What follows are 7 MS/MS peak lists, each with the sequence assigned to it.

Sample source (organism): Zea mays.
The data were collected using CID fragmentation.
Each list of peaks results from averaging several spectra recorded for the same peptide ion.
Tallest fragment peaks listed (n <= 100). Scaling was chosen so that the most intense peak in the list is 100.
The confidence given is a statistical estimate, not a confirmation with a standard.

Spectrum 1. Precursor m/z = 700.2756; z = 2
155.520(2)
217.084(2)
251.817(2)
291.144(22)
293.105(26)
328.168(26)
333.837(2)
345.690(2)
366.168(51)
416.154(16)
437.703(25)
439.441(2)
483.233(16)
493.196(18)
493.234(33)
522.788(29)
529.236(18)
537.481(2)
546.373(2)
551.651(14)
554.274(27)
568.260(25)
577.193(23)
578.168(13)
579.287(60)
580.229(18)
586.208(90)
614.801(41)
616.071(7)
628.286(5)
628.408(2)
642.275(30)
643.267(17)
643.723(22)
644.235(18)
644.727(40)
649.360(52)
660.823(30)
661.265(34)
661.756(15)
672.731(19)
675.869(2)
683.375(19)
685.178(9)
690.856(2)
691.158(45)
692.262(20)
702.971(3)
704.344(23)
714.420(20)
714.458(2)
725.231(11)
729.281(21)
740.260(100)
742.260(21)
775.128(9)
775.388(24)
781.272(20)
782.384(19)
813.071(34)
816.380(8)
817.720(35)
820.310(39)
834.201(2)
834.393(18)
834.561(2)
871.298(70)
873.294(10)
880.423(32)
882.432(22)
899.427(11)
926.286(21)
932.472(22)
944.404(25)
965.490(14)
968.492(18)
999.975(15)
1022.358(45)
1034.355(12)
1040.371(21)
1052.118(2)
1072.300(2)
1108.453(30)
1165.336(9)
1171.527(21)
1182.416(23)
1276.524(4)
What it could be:
1) IDHYMC[+57.0215]SDC[+57.0215]AK (0.99)
Peak annotations: 740.260 [y6], 586.208 [y9²⁺], 871.298 [y7], 366.168 [b3], 1022.358 [b8], 820.310 [b6], 642.275 [b5-H2O], 577.193 [y9-H2O²⁺], 643.723 [y10²⁺], 529.236 [b4], 580.229 [y5], 644.235 [y10²⁺ M+1], 493.196 [y4], 416.154 [int(DHY)], 1034.355 [y8]

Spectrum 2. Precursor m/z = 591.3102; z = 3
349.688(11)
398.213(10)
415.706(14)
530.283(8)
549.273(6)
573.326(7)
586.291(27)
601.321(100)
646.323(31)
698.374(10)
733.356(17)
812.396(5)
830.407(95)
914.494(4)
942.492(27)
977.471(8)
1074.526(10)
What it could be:
1) KGGSSLAPPFPSPC[+57.0215]TLR (0.99)
Peak annotations: 601.321 [b7], 830.407 [y7], 646.323 [y5], 586.291 [y10²⁺], 942.492 [b10], 733.356 [y6], 415.706 [y7²⁺], 349.688 [b8²⁺], 1074.526 [y9], 698.374 [b8], 398.213 [b9²⁺], 977.471 [y8], 530.283 [b6], 573.326 [a7], 549.273 [y4], 812.396 [y7-H2O], 914.494 [a10]

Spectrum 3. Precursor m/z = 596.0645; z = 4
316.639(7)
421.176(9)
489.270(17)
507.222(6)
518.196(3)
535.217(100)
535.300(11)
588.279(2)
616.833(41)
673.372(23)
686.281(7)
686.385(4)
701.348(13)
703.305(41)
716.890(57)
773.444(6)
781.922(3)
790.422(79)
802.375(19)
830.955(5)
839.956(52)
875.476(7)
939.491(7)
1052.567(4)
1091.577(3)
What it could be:
1) HDPANPAVFSIYLVRPDGSGLR (0.99)
Peak annotations: 535.217 [b5], 790.422 [y14²⁺], 716.890 [y13²⁺], 839.956 [y15²⁺], 616.833 [y11²⁺], 703.305 [b7], 673.372 [y12²⁺], 802.375 [b8], 489.270 [y5], 701.348 [y7], 535.300 [y10²⁺], 421.176 [b4], 316.639 [b6²⁺], 875.476 [y16²⁺], 939.491 [y9-NH3], 686.281 [b7-NH3], 507.222 [a5], 830.955 [y15-H2O²⁺], 1052.567 [y10-NH3], 518.196 [b5-NH3]

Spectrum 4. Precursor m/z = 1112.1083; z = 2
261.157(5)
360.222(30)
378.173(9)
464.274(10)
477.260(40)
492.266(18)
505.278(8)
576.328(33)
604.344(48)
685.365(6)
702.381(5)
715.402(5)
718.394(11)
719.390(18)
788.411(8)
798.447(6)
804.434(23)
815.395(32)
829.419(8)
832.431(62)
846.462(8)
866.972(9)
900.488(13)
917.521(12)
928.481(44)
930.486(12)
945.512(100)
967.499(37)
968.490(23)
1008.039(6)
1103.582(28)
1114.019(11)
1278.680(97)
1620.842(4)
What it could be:
1) LFVMINNLPTIYEVVTGTAK (0.99)
Peak annotations: 945.512 [b8], 1278.680 [y12], 832.431 [b7], 604.344 [b5], 928.481 [b8-NH3], 477.260 [y5], 967.499 [y9], 576.328 [y6], 815.395 [b7-NH3], 360.222 [b3], 1103.582 [precursor-NH3²⁺], 804.434 [y8], 968.490 [y9 M+1], 917.521 [a8], 718.394 [b6], 866.972 [y16²⁺], 261.157 [b2]

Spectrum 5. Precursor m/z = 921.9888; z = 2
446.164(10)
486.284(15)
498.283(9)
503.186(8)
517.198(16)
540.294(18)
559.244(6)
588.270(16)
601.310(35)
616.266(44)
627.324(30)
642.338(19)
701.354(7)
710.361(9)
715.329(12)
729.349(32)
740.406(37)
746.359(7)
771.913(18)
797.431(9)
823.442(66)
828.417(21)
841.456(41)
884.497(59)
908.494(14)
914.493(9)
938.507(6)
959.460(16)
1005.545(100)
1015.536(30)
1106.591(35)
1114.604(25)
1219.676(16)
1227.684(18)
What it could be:
1) LGC[+57.0215]DAVIVMPVTTPEIK (0.90)
Peak annotations: 884.497 [y8], 616.266 [b6], 729.349 [b7], 1015.536 [y9], 1114.604 [y10], 828.417 [b8], 1227.684 [y11], 959.460 [b9], 517.198 [b5], 588.270 [a6], 486.284 [y4], 446.164 [b4], 701.354 [a7]

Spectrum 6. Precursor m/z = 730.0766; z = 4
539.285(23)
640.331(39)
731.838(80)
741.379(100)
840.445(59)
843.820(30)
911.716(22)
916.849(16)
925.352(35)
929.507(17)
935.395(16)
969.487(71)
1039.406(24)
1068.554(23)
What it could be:
1) LATDGTGDHHGWYC[+57.0215]N[+0.9840]YVEVTTTGPHK (0.90)
Peak annotations: 741.379 [y7], 969.487 [y9], 840.445 [y8], 640.331 [y6], 925.352 [b16²⁺], 843.820 [b15²⁺], 1039.406 [b18²⁺], 539.285 [y5], 1068.554 [y10], 911.716 [y24³⁺], 935.395 [y25³⁺]

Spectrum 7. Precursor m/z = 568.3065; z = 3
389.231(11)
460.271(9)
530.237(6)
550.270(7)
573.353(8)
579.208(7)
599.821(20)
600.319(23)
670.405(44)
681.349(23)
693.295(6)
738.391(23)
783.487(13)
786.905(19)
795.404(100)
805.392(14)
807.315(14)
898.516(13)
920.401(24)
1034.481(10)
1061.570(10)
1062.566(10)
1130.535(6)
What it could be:
1) IN[+0.9840]LYHYDLPLALEK (0.99)
Peak annotations: 795.404 [y13²⁺], 670.405 [y6], 920.401 [b7], 681.349 [y11²⁺], 600.319 [y10²⁺ M+1], 599.821 [y10²⁺], 783.487 [y7], 898.516 [y8], 389.231 [y3], 1062.566 [y9 M+1], 1061.570 [y9], 460.271 [y4], 573.353 [y5], 579.208 [int(YHYD)], 1130.535 [b9]